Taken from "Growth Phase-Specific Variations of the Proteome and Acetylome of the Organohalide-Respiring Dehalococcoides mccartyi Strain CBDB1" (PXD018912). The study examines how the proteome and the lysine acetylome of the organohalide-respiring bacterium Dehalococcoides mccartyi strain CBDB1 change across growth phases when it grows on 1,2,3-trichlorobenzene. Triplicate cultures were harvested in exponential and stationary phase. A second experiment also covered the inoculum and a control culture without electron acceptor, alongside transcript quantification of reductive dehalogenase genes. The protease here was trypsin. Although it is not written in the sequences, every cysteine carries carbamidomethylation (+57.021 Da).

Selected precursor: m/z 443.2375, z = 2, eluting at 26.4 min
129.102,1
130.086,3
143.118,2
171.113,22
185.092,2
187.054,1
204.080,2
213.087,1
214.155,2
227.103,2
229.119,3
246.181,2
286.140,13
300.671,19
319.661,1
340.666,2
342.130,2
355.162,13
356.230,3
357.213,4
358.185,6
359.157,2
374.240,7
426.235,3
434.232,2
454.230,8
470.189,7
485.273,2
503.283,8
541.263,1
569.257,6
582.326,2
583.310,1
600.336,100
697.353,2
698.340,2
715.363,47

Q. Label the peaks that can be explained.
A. 246.181 = y2+ | 374.240 = y3+ | 503.283 = y4+ | 600.336 = y5+ | 300.671 = y5++ | 715.363 = y6+ | 358.185 = y6++ | 171.113 = b2+ | 286.140 = b3+ | 129.102 = y1-H2O+ | 130.086 = y1-NH3+ | 356.230 = y3-H2O+ | 357.213 = y3-NH3+ | 485.273 = y4-H2O+ | 582.326 = y5-H2O+ | 583.310 = y5-NH3+ | 697.353 = y6-H2O+ | 698.340 = y6-NH3+ | 143.118 = a2+ | 434.232 = prec-H2O++ | 185.092 = internal DP-CO | 213.087 = internal DP | 227.103 = internal PE | 229.119 = internal LD | 342.130 = internal DPE | 355.162 = internal PEQ | 454.230 = internal PEQV | 470.189 = internal DPEQ

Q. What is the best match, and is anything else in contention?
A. GLDPEQVK (prob. 99%)

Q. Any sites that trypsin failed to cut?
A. Missed cleavages: none.

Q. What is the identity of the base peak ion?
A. That peak, m/z 600.336, is y5+: the last 5 residues (PEQVK), charge 1+.

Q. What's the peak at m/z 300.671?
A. The peak at m/z 300.671 comes from y5++, that is, the last 5 residues (PEQVK), charge 2+.